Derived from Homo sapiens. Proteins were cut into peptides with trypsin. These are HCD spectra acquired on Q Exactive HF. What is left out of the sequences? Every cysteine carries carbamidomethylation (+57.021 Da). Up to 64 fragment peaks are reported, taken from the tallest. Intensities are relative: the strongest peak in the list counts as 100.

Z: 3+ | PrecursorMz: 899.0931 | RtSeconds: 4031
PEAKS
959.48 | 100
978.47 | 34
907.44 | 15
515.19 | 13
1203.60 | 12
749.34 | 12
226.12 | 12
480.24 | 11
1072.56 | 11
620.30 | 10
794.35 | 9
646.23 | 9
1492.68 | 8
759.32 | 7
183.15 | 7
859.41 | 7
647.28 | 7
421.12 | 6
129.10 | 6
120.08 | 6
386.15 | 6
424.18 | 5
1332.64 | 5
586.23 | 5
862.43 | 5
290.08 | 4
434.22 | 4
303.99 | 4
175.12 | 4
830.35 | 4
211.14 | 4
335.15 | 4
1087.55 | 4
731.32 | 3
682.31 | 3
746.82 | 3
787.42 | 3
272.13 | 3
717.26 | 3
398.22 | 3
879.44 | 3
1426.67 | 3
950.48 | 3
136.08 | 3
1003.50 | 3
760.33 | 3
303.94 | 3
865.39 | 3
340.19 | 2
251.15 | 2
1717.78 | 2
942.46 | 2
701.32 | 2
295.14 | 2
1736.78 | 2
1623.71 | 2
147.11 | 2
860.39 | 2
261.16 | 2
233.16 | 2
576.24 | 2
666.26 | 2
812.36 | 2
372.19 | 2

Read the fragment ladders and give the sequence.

The precursor m/z of 899.0931 at charge 3+ translates to a neutral mass of 2694.257 Da.

y series, reading in from the C-terminus, initial value water plus a proton (19.018):
y1 175.12: +156.10 = R
y2 335.15: +160.03 = C(+57.02)
y3 434.22: +99.07 = V
y4 620.30: +186.08 = W
y5 749.34: +129.04 = E
y6 862.43: +113.09 = L/I
y7 959.48: +97.05 = P
y8 1072.56: +113.08 = L/I
y10 1332.64: +260.08 = a gap (could be E + M, in either order)
y? 1717.78: +385.14 = a gap, not read here
Going from the last y ion to the whole peptide (MH+): 977.48 = a gap, not read here

The b ladder begins at 1.007 (a proton) and is read from the N-terminus:
b? 576.24: +575.23 = a gap, not read here
b? 647.28: +71.04 = A
b? 794.35: +147.07 = F
b? 907.44: +113.09 = L/I
b? 978.47: +71.03 = A
b? 1203.60: +225.13 = a gap (could be K + P, or P + Q, in either order)
b? 1492.68: +289.08 = a gap (could be C(+57.02) + E, in either order)
b? 1623.71: +131.03 = M
b? 1736.78: +113.07 = L/I

Joining the ladders at b 1203.60 and y 1332.64: 160.03 = C(+57.02)
Joining the ladders at b 1492.68 and y 1332.64: 129.05 = E

The steps fix [575.23 Da]AFLA[225.13 Da]CEMLPLEWVCR, where a mass stands for residues that they leave open. I and L are not distinguished.

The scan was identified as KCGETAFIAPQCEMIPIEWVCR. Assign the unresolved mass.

575.23: KC[+57.0215]GET, 575.237 by calculation
225.13: PQ, 225.111 by calculation
Calculated mass 2694.243 Da; observed 2694.257 Da.

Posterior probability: 99%
Ions assigned: 120.08 = imm(F); 175.12 = y(1); 183.15 = int IP-CO; 211.14 = int IP; 226.12 = int PQ; 233.16 = int FI-CO; 261.16 = int FI; 290.08 = int CE; 335.15 = y(2); 340.19 = int PIE; 386.15 = int PQC; 421.12 = int CEM; 434.22 = y(3); 480.24 = y(7) 2+; 515.19 = int PQCE; 576.24 = b(5); 620.30 = y(4); 646.23 = int PQCEM; 647.28 = b(6); 682.31 = b(12) 2+; 731.32 = y(5)-H2O; 746.82 = b(13) 2+; 749.34 = y(5); 759.32 = int PQCEMI; 794.35 = b(7); 812.36 = b(14) 2+; 860.39 = b(15)-NH3 2+; 862.43 = y(6); 879.44 = a(8); 907.44 = b(8); 942.46 = y(7)-NH3; 950.48 = a(9); 959.48 = y(7); 978.47 = b(9); 1072.56 = y(8); 1203.60 = b(11); 1332.64 = y(10); 1492.68 = b(13); 1623.71 = b(14); 1717.78 = y(13); 1736.78 = b(15)